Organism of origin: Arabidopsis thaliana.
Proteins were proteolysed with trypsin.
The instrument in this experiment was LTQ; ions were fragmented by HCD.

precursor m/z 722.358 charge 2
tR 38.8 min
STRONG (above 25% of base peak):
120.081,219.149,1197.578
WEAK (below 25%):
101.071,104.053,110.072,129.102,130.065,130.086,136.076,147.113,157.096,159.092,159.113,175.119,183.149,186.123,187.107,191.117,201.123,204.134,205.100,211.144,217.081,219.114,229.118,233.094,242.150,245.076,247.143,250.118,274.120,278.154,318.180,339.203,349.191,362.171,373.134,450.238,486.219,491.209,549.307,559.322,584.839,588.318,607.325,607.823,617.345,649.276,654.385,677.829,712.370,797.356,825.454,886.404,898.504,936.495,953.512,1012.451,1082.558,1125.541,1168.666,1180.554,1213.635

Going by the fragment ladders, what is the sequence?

Neutral mass 1442.701 Da (precursor m/z 722.358, 2+).

The y-ion series, read from the C-terminus, with a start of 19.018 (water plus a proton):
y1 147.113: +128.095 = K
y2 278.154: +131.041 = M
y3 349.191: +71.037 = A
y4 450.238: +101.047 = T
y5 549.307: +99.069 = V
y6 712.370: +163.063 = Y
y7 825.454: +113.084 = L/I
y8 953.512: +128.058 = Q
y9 1082.558: +129.046 = E
y10 1197.578: +115.020 = D
Intact peptide (MH+) less the final y ion: 246.13 = maybe F + V; order not shown

b ions read from the N-terminal end; the starting point is a proton (1.007):
b2 247.143: +246.136 = maybe F + V; order not shown
b3 362.171: +115.028 = D
b4 491.209: +129.038 = E

What the steps support is (246.136 Da)DEQLYVTAMK; they leave the rest open. L stands for leucine or isoleucine, which have the same mass.

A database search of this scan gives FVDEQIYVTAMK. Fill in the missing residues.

246.136 = FV (calculated 246.137)
Calculated mass 1442.712 Da; observed 1442.701 Da.

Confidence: highly likely
Annotation: immonium Q 101.071; immonium M 104.053; immonium F 120.081; y1-H2O 129.102; y1-NH3 130.086; immonium Y 136.076; y1 147.113; VT internal 201.123; DE-CO internal 217.081; a2 219.149; QI internal 242.150; DE internal 245.076; b2 247.143; y2 278.154; y3 349.191; b3 362.171; DEQ internal 373.134; y4 450.238; DEQI internal 486.219; b4 491.209; y5 549.307; y6 712.370; y7 825.454; y8 953.512; y9 1082.558; y10-NH3 1180.554; y10 1197.578
Likely also present: FAVLNTGIYEC(cam)R, charge 2, m/z 721.86; its peaks: y1 175.119; b2 219.114; b3 318.180; y6 797.356; y8 1012.451; y9 1125.541